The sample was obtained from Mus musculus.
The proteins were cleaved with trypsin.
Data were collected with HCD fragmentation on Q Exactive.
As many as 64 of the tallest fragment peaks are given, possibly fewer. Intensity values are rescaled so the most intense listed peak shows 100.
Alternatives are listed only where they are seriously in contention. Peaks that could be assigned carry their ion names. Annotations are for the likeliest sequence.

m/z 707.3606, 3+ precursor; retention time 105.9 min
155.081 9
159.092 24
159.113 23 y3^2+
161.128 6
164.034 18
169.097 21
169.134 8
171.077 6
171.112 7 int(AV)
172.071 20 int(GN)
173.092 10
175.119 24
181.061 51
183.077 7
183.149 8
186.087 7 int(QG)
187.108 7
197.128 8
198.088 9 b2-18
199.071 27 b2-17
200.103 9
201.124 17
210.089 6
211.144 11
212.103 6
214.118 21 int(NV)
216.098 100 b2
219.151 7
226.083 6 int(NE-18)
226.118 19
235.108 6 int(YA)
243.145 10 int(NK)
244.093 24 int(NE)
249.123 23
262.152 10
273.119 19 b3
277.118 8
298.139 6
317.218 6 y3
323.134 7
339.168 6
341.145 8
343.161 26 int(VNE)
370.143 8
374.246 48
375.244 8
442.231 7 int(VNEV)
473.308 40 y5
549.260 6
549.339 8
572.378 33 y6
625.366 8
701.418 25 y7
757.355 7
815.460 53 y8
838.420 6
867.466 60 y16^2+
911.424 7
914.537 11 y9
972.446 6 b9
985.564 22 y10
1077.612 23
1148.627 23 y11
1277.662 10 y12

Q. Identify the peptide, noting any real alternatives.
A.
  SQGNVDNKEYAVNEVVGGIK (confidence 99%)

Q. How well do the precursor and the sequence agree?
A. Using the theoretical m/z of 707.3588, one obtains an error of +2.5 ppm.

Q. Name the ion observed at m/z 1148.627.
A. The peak at m/z 1148.627 is assigned to y11, which represents the last 11 residues (YAVNEVVGGIK), charge 1+.

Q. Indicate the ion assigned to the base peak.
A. Assignment for m/z 216.098: b2, i.e. the first 2 residues (SQ), charge 1+.

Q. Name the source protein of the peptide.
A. Mortality factor 4-like protein 2 (Morf4l2, Q9R0Q4), residues 168 to 187.